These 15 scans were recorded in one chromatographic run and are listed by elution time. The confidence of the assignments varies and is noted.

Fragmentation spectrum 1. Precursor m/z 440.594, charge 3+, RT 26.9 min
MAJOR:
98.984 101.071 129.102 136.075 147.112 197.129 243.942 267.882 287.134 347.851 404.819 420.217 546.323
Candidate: KQYLQISQAIK
How sure: probable
Calculated monoisotopic mass: 1318.7609 Da
Peak identities: [(546.323, "y5+"), (287.134, "internal-SQA"), (101.071, "imm Q"), (129.102, "y1-H2O+"), (147.112, "y1+"), (420.217, "b3+"), (136.075, "imm Y")]

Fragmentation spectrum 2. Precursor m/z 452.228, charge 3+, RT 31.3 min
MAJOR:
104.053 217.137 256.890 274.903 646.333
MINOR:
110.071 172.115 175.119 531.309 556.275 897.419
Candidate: MLNVNHDVAWR
How sure: probable
Calculated monoisotopic mass: 1353.6612 Da
Peak identities: [(217.137, "a2+"), (104.053, "imm M"), (646.333, "y5+"), (531.309, "y4+"), (897.419, "y7+"), (175.119, "y1+"), (110.071, "imm H")]

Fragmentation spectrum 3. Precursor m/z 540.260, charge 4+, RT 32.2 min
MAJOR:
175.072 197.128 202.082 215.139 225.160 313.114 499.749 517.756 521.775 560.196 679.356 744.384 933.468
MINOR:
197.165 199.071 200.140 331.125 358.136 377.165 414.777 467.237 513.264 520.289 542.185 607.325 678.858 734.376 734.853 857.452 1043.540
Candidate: DSQNDIESNINAIHSMNKK
How sure: probable
Calculated monoisotopic mass: 2157.0120 Da
Peak identities: [(560.196, "b5+"), (521.775, "y9++"), (744.384, "y6+"), (202.082, "internal-SN"), (313.114, "b3-H2O+"), (679.356, "y12++ 13C"), (175.072, "a2+"), (358.136, "internal-QND"), (678.858, "y12++"), (734.376, "y13-H2O++"), (520.289, "y4+"), (607.325, "y5+"), (513.264, "y9-NH3++"), (542.185, "b5-H2O+"), (331.125, "b3+")]

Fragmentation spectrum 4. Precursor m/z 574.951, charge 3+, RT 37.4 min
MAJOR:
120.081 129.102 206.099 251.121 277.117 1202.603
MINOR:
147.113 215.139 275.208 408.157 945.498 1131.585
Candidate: MFEIADANEENALKK
How sure: probable
Calculated monoisotopic mass: 1721.8294 Da
Peak identities: [(251.121, "a2+"), (277.117, "internal-FE"), (1202.603, "y11+"), (120.081, "imm F"), (129.102, "y1-H2O+"), (147.113, "y1+"), (945.498, "y8+"), (275.208, "y2+"), (408.157, "b3+")]

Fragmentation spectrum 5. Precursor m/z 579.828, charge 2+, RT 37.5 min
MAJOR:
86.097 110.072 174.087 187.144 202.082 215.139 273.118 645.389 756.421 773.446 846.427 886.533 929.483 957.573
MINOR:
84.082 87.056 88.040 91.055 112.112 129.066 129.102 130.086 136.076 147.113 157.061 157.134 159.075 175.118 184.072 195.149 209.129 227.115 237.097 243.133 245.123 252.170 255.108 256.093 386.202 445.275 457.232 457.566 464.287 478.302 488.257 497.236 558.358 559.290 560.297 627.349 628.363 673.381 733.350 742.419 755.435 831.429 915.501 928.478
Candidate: NSALQSLNALK
How sure: secure
Calculated monoisotopic mass: 1157.6404 Da
Peak identities: [(86.097, "imm L/I"), (202.082, "b2+"), (273.118, "b3+"), (773.446, "y7+"), (645.389, "y6+"), (174.087, "a2+"), (756.421, "y7-NH3+"), (886.533, "y8+"), (957.573, "y9+"), (255.108, "b3-H2O+"), (129.102, "y1-H2O+"), (256.093, "b3-NH3+"), (87.056, "a1+"), (386.202, "b4+"), (147.113, "y1+"), (497.236, "b5-NH3+"), (558.358, "y5+"), (628.363, "y6-NH3+"), (445.275, "y4+"), (755.435, "y7-H2O+"), (184.072, "b2-H2O+"), (159.075, "internal-SA"), (245.123, "a3+"), (84.082, "imm K-NH3"), (130.086, "y1-NH3+")]

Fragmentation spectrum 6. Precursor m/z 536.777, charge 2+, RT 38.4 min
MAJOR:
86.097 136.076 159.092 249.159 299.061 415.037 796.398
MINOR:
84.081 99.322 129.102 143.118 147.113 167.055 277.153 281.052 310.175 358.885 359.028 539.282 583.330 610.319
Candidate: YIWATGAYK
How sure: secure
Calculated monoisotopic mass: 1071.5389 Da
Peak identities: [(136.076, "imm Y"), (249.159, "a2+"), (86.097, "imm L/I"), (796.398, "y7+"), (159.092, "imm W"), (610.319, "y6+"), (539.282, "y5+"), (310.175, "y2+"), (129.102, "y1-H2O+"), (84.081, "imm K-NH3"), (277.153, "b2+"), (147.113, "y1+")]

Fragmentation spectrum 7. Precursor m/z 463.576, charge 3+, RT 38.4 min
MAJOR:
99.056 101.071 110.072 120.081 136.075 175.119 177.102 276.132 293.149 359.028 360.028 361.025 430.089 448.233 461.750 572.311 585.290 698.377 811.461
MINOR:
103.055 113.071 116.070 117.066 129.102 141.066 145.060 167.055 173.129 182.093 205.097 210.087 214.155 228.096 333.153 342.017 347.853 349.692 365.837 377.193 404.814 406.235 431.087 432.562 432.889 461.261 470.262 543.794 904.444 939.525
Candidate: GSTGFQILHAAMR
How sure: secure
Calculated monoisotopic mass: 1387.7031 Da
Peak identities: [(585.290, "y5+"), (698.377, "y6+"), (120.081, "imm F"), (448.233, "y4+"), (572.311, "y10++"), (293.149, "y5++"), (461.750, "y8-NH3++"), (811.461, "y7+"), (276.132, "internal-FQ"), (110.072, "imm H"), (101.071, "imm Q"), (175.119, "y1+"), (177.102, "internal-GF-CO"), (333.153, "internal-GFQ"), (117.066, "a2+"), (349.692, "y6++"), (377.193, "y3+"), (470.262, "y8++"), (939.525, "y8+"), (406.235, "y7++"), (543.794, "y9++"), (145.060, "b2+"), (205.097, "internal-GF"), (228.096, "b3-H2O+")]

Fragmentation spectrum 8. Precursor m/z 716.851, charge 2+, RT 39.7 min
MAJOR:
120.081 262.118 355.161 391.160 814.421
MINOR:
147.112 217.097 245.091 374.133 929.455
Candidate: FNELDVPEQVDK
How sure: probable
Calculated monoisotopic mass: 1431.6882 Da
Peak identities: [(120.081, "imm F"), (262.118, "b2+"), (814.421, "y7+"), (355.161, "internal-PEQ"), (391.160, "b3+"), (245.091, "b2-NH3+"), (374.133, "b3-NH3+"), (929.455, "y8+"), (147.112, "y1+")]

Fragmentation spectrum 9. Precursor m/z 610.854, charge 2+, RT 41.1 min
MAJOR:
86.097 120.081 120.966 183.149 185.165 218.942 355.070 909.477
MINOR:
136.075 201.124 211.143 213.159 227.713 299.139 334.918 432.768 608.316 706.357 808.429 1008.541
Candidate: VLVTSIYGVNR
How sure: probable
Calculated monoisotopic mass: 1219.6925 Da
Peak identities: [(86.097, "imm L/I"), (909.477, "y8+"), (185.165, "a2+"), (136.075, "imm Y"), (213.159, "b2+"), (808.429, "y7+"), (1008.541, "y9+"), (608.316, "y5+")]

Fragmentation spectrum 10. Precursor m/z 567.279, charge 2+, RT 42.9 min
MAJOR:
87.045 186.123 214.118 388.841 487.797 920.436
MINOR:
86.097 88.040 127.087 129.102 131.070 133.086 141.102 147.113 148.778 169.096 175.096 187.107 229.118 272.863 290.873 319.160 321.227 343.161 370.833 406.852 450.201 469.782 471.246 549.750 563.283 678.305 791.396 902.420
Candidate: NVELDIMGDK
How sure: secure
Calculated monoisotopic mass: 1132.5434 Da
Peak identities: [(186.123, "a2+"), (920.436, "y8+"), (214.118, "b2+"), (791.396, "y7+"), (319.160, "y3+"), (88.040, "imm D"), (86.097, "imm L/I"), (450.201, "y4+"), (563.283, "y5+"), (678.305, "y6+"), (902.420, "y8-H2O+"), (129.102, "y1-H2O+"), (471.246, "internal-ELDI"), (229.118, "internal-VE"), (343.161, "b3+"), (147.113, "y1+")]

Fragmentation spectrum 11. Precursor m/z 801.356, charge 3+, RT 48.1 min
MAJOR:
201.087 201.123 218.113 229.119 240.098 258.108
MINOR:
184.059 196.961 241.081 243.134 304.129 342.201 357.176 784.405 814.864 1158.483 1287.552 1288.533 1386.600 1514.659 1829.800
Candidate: VEIEYEEEHEVQNAEQEVAQ
How sure: probable
Calculated monoisotopic mass: 2401.0557 Da
Peak identities: [(218.113, "y2+"), (229.119, "b2+"), (201.123, "a2+"), (201.087, "y2-NH3+"), (258.108, "internal-EQ"), (240.098, "internal-EQ-H2O"), (1386.600, "b11+"), (1158.483, "b9+"), (1287.552, "b10+"), (814.864, "b13++"), (1514.659, "b12+"), (243.134, "internal-EI"), (357.176, "internal-EVQ"), (342.201, "b3+")]

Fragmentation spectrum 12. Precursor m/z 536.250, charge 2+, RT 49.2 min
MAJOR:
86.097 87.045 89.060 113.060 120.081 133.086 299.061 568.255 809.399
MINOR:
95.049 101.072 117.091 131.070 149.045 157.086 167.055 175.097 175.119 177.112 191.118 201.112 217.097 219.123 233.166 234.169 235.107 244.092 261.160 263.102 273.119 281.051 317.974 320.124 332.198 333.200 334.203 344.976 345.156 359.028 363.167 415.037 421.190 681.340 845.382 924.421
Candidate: FDGALFMDR
How sure: secure
Calculated monoisotopic mass: 1070.4855 Da
Peak identities: [(120.081, "imm F"), (86.097, "imm L/I"), (809.399, "y7+"), (568.255, "y4+"), (175.119, "y1+"), (235.107, "a2+"), (681.340, "y5+"), (320.124, "b3+"), (263.102, "b2+"), (924.421, "y8+"), (244.092, "internal-DGA"), (421.190, "y3+"), (273.119, "y2-NH3+"), (332.198, "internal-ALF")]

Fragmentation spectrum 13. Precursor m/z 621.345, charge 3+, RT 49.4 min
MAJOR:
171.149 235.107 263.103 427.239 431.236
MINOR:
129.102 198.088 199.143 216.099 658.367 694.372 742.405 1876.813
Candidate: VVSQSQIIFTTNIAAGGR
How sure: uncertain
Peak identities: [(431.236, "y5+"), (171.149, "a2+"), (742.405, "b7+"), (216.099, "internal-SQ"), (658.367, "y7+"), (199.143, "b2+"), (198.088, "internal-SQ-H2O")]

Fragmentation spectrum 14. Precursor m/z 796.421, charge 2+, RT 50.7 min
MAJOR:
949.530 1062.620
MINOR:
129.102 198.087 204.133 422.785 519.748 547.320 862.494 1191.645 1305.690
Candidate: ASGANELSTTLTSLAR
How sure: probable
Calculated monoisotopic mass: 1590.8213 Da
Peak identities: [(949.530, "y9+"), (1062.620, "y10+"), (1305.690, "y12+"), (862.494, "y8+"), (1191.645, "y11+"), (547.320, "y5+"), (198.087, "b3-H2O+")]

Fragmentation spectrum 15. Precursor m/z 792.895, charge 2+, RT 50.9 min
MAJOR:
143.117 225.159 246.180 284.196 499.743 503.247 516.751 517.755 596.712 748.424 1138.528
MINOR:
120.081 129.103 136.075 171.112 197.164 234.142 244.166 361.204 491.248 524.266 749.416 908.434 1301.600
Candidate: GILYTESELMVDSK
How sure: probable
Calculated monoisotopic mass: 1583.7753 Da
Peak identities: [(143.117, "a2+"), (1138.528, "y10+"), (284.196, "b3+"), (908.434, "y8+"), (234.142, "y2+"), (136.075, "imm Y"), (1301.600, "y11+"), (171.112, "b2+"), (129.103, "y1-H2O+")]

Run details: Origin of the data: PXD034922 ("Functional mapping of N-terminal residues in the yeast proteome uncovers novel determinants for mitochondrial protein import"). Material from Saccharomyces cerevisiae was analysed. The study tests whether N-terminal acetyltransferases NatA, NatB and NatC bind translating ribosomes that make specific sets of proteins, especially mitochondrial precursors for NatC. Protein A-tagged catalytic subunits (Ard1p, Nat3p, Mak3p) were immunoprecipitated by selective translating ribosome affinity purification, with an untagged strain as control. Co-purified proteins were identified by label-free LC-MS/MS in two independent experiments. Sample conditions: strain: BY4741; material: cells; genotype: MAK3-protein A tagged; treatment: bait Mak3p (NatC); extract: IgG affinity purification of translating ribosomes (sel-TRAP). Digestion of the proteins employed trypsin. The fragmentation method was HCD, and the measurements were made on Q Exactive.